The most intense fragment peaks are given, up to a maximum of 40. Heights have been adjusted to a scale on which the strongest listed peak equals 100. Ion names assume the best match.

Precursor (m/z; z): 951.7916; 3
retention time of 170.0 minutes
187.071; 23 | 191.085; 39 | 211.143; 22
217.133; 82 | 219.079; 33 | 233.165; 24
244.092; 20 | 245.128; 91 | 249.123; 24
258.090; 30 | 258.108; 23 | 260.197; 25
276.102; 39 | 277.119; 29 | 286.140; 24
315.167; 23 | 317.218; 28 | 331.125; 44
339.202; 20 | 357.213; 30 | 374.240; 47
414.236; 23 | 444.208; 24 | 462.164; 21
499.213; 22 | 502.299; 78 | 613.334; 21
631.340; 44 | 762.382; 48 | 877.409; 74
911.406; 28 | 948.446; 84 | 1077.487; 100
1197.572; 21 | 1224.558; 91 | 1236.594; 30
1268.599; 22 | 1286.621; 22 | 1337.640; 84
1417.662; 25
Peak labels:
260.197: y2+ +LK
374.240: y3+ +N
502.299: y5+ +GA
631.340: y6+ +E
762.382: y7+ +M
877.409: y8+ +D
948.446: y9+ +A
1077.487: y10+ +E
1224.558: y11+ +F
1337.640: y12+ +L
219.079: b2+ +MS
276.102: b3+ +G
462.164: b5+ +AD
1417.662: b14+
357.213: y3-NH3+
613.334: y6-H2O+
258.090: b3-H2O+
191.085: a2+
187.071: internal-AD
244.092: internal-GAD
249.123: internal-FE-CO
258.108: internal-EQ
277.119: internal-FE
286.140: internal-DAV
315.167: internal-KDA
331.125: internal-SGAD
414.236: internal-KDAV
Suggested sequence: MSGADLEQASLKDAVLFEADMEGANLK (confidence 0.99)
Monoisotopic mass: 2852.3572 Da
Mass error: -1.5 ppm
Intensity explained: 72%
Source protein: Pentapeptide repeat family protein (CT2067, Q8KAT8)
Protein's organism: Chlorobaculum tepidum
Precursor neutral mass: 2852.353 Da
Residues the ladder does not order: M1-S2, A4-D5, L6-A14, G23-A24, L26-K27

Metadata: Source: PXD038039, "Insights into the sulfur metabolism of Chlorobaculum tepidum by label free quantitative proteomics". This one is from Chlorobaculum tepidum TLS. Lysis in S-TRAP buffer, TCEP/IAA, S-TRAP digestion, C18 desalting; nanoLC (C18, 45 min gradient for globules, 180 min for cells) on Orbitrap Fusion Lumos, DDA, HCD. The sample: material: whole cell lysate; time: 20 hours post incubation. The sample was digested using trypsin. Fragmentation | HCD.